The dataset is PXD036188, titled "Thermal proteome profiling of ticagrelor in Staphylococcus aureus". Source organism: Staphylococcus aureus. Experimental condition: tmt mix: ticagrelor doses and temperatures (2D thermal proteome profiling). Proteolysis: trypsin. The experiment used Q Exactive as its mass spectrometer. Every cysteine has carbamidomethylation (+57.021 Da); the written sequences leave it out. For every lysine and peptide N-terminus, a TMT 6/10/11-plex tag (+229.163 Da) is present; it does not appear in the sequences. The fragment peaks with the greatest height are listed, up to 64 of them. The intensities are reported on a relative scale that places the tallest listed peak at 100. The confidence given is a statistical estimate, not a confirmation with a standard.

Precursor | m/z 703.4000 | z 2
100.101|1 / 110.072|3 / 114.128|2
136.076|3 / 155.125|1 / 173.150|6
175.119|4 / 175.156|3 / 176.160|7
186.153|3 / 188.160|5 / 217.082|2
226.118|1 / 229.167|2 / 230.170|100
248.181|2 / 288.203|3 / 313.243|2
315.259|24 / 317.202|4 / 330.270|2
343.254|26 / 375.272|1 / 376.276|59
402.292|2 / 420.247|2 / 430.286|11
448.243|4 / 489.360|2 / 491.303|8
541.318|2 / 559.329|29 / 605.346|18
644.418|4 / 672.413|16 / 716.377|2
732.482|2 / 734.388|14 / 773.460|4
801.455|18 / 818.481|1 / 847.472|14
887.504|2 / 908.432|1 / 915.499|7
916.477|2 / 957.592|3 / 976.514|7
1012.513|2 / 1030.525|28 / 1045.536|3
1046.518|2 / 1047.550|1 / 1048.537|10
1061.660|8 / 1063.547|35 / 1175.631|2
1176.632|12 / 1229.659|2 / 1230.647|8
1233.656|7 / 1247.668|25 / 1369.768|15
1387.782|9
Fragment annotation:
int. SE 217.08
whole tag 230.17
a(1) 315.26
b(1) 343.25
y(1) 376.28
a(2) 402.29
b(2) 430.29
y(2) 491.30
b(3)-H2O 541.32
b(3) 559.33
y(3) 605.35
a(4) 644.42
b(4) 672.41
y(4)-H2O 716.38
y(4) 734.39
a(5) 773.46
b(5) 801.46
y(5) 847.47
a(6) 887.50
b(6) 915.50
y(6) 976.51
b(7)-H2O 1012.51
b(7) 1030.53
y(7)-H2O 1045.54
y(7)-NH3 1046.52
y(7) 1063.55
Top candidate: ISELENDK
Estimated confidence: 99%
Modified residues: only the fixed ones
Chemical formula: C55[13C]8H106N12[15N]2O21
Calculated monoisotopic mass: 1404.7866 Da
Error: -0.8 ppm
Source protein: ATP-dependent Clp protease ATP-binding subunit ClpL (clpL, Q99R88)
Observed mass: 1404.785 Da
Order taken from the database: none